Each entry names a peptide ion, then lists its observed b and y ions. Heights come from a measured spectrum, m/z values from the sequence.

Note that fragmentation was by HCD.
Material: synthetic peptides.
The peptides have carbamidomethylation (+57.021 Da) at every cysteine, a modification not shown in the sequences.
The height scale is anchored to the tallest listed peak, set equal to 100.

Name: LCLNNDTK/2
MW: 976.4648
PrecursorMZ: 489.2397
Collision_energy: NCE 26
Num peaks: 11
147.113 4 y1
248.160 21 y2
274.122 49 b2
363.187 3 y3
387.206 4 b3
432.698 26 y7^2
477.230 5 y4
591.273 30 y5
704.357 100 y6
730.319 4 b6
864.388 48 y7

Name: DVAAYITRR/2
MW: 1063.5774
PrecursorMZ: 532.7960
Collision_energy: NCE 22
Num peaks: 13
175.119 21 y1
215.103 10 b2
286.140 9 b3
357.177 7 b4
390.230 2 y6^2
425.748 12 y7^2
432.268 3 y3
475.283 100 y8^2
520.240 5 b5
545.352 4 y4
708.415 4 y5
850.489 2 y7
890.473 16 b8

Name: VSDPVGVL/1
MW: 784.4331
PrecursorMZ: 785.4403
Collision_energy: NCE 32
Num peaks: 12
132.102 4 y1
187.108 6 b2
231.170 4 y2
288.192 7 y3
302.135 64 b3
387.260 4 y4
399.187 74 b4
484.313 90 y5
498.256 31 b5
555.277 100 b6
599.340 7 y6
654.346 65 b7

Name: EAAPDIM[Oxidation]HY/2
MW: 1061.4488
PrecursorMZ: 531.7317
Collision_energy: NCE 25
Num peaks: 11
182.081 2 y1
201.087 13 b2
272.124 6 b3
319.140 3 y2
396.173 100 y6^2
431.692 20 y7^2
466.175 7 y3
579.260 6 y4
694.286 9 y5
791.339 50 y6
862.376 9 y7

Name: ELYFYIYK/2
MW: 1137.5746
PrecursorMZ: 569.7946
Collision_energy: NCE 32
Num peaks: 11
147.113 25 y1
243.134 20 b2
310.176 100 y2
367.200 2 y5^2
406.197 2 b3
423.260 39 y3
448.731 6 y6^2
586.324 82 y4
733.392 68 y5
896.455 50 y6
1009.539 2 y7

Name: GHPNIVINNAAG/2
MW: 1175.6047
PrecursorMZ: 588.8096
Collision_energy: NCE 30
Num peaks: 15
147.076 21 y2
195.088 32 b2
218.114 4 y3
309.672 13 b6^2
366.214 11 b7^2
406.183 5 b4
423.235 21 b8^2
480.257 100 b9^2
515.775 64 b10^2
519.267 23 b5
618.336 57 b6
731.420 51 b7
845.463 47 b8
959.506 31 b9
1030.543 11 b10

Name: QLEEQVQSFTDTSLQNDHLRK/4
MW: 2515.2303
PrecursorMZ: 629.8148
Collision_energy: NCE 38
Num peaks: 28
147.113 22 y1
242.150 33 b2
277.182 4 y4^2
303.214 34 y2
371.193 28 b3
416.298 24 y3
455.746 3 y7^2
500.235 43 b4
512.288 17 y8^2
553.357 100 y4
555.804 18 y9^2
606.328 50 y10^2
628.294 60 b5
630.322 23 y16^3
663.842 26 y11^2
668.384 22 y5
714.365 40 y12^2
727.362 15 b6
782.427 70 y6
787.900 9 y13^2
831.416 22 y14^2
895.445 13 y15^2
910.485 65 y7
1023.569 29 y8
1110.601 38 y9
1211.649 19 y10
1326.676 16 y11
1427.724 9 y12

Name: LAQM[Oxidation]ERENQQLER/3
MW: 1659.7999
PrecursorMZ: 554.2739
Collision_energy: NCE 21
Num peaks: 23
175.119 2 y1
185.128 25 b2
304.162 2 y2
313.187 6 b3
337.185 2 y5^2
373.187 2 b6^2
417.246 6 y3
437.708 2 b7^2
460.222 4 b4
494.729 4 b8^2
536.778 8 y8^2
545.304 8 y4
558.759 7 b9^2
589.265 2 b5
601.300 12 y9^2
622.788 5 b10^2
673.363 3 y5
674.817 36 y10^2
679.330 2 b11^2
738.847 100 y11^2
743.851 2 b12^2
774.365 47 y12^2
787.406 2 y6

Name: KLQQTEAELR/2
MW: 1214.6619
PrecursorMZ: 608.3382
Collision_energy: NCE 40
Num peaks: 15
175.119 100 y1
242.186 20 b2
288.203 68 y2
370.245 14 b3
400.219 2 b7^2
417.246 18 y3
488.283 74 y4
617.325 42 y5
718.373 98 y6
728.394 4 b6
799.431 4 b7
846.432 76 y7
928.473 6 b8
974.490 100 y8
1087.574 76 y9

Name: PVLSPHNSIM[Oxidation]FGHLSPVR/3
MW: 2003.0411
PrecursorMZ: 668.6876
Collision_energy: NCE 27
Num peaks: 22
175.119 6 y1
197.128 46 b2
310.213 14 b3
354.711 6 y6^2
371.240 6 y3
397.245 20 b4
458.272 17 y4
546.779 6 b10^2
571.356 14 y5
630.332 6 y11^2
687.353 14 y12^2
708.415 6 y6
717.353 14 b13^2
755.883 37 y13^2
765.437 6 y7
773.895 11 b14^2
804.409 100 y14^2
847.925 46 y15^2
904.467 60 y16^2
912.505 6 y8
954.001 11 y17^2
1373.699 6 y12

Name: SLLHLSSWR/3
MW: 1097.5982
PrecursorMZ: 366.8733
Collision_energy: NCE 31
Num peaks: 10
175.119 15 y1
201.123 7 b2
361.198 5 y2
393.206 62 y6^2
448.230 10 y3
449.748 7 y7^2
451.266 2 b4
535.262 68 y4
648.346 100 y5
785.405 11 y6

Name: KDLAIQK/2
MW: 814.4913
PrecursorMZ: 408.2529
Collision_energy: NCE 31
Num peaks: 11
147.113 45 y1
244.129 16 b2
275.171 34 y2
357.213 12 b3
388.255 22 y3
428.250 24 b4
459.293 25 y4
541.334 33 b5
572.377 38 y5
669.393 9 b6
687.404 100 y6

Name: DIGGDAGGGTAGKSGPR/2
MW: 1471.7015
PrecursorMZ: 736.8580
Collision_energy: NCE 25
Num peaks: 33
229.118 13 b2
272.172 2 y2
286.140 3 b3
329.193 6 y3
343.161 4 b4
416.225 12 y4
444.238 2 y10^2
458.188 10 b5
472.749 7 y11^2
508.268 37 y12^2
529.225 10 b6
544.320 2 y5
565.781 9 y13^2
586.247 5 b7
594.292 16 y14^2
601.342 10 y6
622.803 100 y15^2
643.268 2 b8
672.379 9 y7
679.345 40 y16^2
700.290 1 b9
773.426 5 y8
801.337 1 b10
830.448 9 y9
872.374 2 b11
887.469 15 y10
944.491 37 y11
1015.528 17 y12
1057.491 1 b13
1130.555 5 y13
1144.523 2 b14
1187.576 3 y14
1244.598 11 y15